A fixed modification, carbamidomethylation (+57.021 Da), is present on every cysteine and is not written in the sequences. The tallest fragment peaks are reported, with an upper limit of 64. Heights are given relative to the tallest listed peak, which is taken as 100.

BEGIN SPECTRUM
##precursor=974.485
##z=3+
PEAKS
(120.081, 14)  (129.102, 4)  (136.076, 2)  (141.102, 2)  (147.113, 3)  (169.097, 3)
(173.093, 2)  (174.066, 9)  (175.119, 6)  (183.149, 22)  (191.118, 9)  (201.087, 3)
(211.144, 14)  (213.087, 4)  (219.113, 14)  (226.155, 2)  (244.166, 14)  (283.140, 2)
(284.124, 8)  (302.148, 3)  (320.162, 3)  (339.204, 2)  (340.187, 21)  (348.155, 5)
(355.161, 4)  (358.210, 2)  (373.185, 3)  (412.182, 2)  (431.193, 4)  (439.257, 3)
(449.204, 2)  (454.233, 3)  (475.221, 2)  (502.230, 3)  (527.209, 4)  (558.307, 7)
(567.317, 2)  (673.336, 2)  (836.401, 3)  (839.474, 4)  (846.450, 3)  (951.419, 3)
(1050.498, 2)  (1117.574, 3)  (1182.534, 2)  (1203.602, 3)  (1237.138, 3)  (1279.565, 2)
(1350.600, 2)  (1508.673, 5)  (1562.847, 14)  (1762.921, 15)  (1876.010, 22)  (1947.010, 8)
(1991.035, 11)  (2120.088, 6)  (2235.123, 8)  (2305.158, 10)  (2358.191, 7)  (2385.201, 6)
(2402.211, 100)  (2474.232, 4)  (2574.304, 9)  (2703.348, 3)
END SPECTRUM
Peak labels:
- y(1), 175.119
- y(8), 839.474
- y(14), 1562.847
- y(15)^2+, 846.450
- y(16), 1762.921
- y(17), 1876.010
- y(18), 1991.035
- y(19), 2120.088
- y(20)^2+, 1117.574
- y(21), 2305.158
- y(22), 2402.211
- y(23)^2+, 1237.138
- y(24), 2574.304
- y(25), 2703.348
- b(2), 219.113
- b(3), 348.155
- b(4), 449.204
- y(22)-NH3, 2385.201
- b(4)-H2O, 431.193
- b(5)-H2O, 502.230
- a(2), 191.118
- a(3), 320.162
- int. AP-CO, 141.102
- int. AP, 169.097
- int. TA, 173.093
- int. AE, 201.087
- int. PAN, 283.140
- int. PANE, 412.182
- int. PANED, 527.209
- immonium F, 120.081
- immonium Y, 136.076
First choice: FAETAPANEDIAEGTVYFRPGITPAQR
Estimated confidence: 0.99
Matched intensity: 61% | Backbone bonds with an ion: 14 of 26 | Residues whose order the peaks leave open: F1-A2, G14-R19, P20-Q26

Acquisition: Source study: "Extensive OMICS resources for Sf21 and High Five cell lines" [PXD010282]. The study covers Spodoptera frugiperda and Trichoplusia ni. Digestion was done with trypsin. These are deconvoluted peaks, so an ion of higher charge, the precursor included, can appear at its 1+ m/z.